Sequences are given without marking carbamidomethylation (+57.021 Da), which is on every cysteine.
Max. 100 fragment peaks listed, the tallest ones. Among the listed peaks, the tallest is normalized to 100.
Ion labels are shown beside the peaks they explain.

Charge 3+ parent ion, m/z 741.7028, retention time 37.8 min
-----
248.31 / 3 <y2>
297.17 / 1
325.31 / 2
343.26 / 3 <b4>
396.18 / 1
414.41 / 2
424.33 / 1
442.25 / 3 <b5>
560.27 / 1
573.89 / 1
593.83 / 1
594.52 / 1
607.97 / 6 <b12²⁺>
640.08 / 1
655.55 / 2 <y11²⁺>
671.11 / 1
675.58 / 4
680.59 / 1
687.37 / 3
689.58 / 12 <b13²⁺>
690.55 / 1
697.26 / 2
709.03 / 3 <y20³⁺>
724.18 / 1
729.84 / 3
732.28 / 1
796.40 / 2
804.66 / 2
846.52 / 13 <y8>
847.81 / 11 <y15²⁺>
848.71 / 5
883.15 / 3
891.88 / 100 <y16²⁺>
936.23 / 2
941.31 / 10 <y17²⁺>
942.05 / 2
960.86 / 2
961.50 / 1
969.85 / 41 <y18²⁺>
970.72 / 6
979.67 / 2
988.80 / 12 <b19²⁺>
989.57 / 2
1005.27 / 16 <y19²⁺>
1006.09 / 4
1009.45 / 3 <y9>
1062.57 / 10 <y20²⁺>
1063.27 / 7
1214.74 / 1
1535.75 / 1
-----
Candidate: VN(deam)AGVSSQGLYHYPATITDTK
Chance of being right: 70%
Not ruled out: VNAGVSSQ(deam)GLYHYPATITDTK (20%)
Precursor neutral mass: 2222.087 Da

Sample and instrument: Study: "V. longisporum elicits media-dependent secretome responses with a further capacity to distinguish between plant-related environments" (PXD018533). Sample from Verticillium longisporum. Recorded for this sample: strain: Vl43; material: culture supernatant (exoproteome); medium: simulated xylem medium; time: 4 days in test medium after 4 days pre-culture. The peptides come from proteins digested with trypsin. Instrument used: LTQ Orbitrap Velos. Fragmentation used: CID. The fragment scans are low resolution (about ±0.5 m/z).